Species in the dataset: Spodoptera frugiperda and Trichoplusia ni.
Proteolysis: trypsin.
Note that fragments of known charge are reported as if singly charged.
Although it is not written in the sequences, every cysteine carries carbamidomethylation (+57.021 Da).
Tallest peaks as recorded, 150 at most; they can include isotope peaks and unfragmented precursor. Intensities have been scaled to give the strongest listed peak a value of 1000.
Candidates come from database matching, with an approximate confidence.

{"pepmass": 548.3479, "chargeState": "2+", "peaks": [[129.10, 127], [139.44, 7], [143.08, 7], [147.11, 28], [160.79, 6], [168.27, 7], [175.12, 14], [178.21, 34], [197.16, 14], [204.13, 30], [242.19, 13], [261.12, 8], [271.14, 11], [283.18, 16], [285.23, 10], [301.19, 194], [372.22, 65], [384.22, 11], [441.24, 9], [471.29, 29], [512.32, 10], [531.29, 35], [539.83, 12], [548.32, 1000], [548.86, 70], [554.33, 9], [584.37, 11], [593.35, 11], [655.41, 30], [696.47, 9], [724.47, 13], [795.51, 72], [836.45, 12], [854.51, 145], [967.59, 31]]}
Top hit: KIAQAIVAPGK
Estimated confidence: 0.99
Mods: none; Molecular formula: C50H90N14O13; Monoisotopic mass: 1094.6812 Da; Error: +0.1 ppm; Backbone bonds with an ion: 9 of 10; Order not shown by the fragments: A3-Q4
Assignments: 129.10 = y1-H2O; 147.11 = y1; 204.13 = y2; 242.19 = b2; 271.14 = int(AQA); 283.18 = y3-H2O; 285.23 = a3; 301.19 = y3; 372.22 = y4; 384.22 = int(IAQA); 471.29 = y5; 512.32 = b5; 539.83 = p-NH3^2+; 584.37 = y6; 655.41 = y7; 724.47 = b7; 795.51 = b8; 854.51 = y9; 967.59 = y10